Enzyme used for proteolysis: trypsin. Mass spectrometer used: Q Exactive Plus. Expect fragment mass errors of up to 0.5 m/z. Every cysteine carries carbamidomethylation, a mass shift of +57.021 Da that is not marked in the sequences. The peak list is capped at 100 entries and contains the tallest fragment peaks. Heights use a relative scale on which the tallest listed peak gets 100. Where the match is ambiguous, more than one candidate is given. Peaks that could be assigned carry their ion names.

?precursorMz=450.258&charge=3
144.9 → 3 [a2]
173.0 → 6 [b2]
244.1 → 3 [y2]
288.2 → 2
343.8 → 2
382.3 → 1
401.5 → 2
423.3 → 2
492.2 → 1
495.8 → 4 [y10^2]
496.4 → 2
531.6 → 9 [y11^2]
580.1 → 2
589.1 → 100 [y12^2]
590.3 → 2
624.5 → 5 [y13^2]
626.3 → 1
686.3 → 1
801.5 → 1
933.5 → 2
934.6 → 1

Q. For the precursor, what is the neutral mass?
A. Neutral mass = 3 × (m/z − 1.00728) = 1347.752 Da.

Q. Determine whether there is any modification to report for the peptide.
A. The answer is no.

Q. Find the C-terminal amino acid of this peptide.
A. That is lysine (K).

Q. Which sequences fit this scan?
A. TADAVGAHGIVIPK, 99%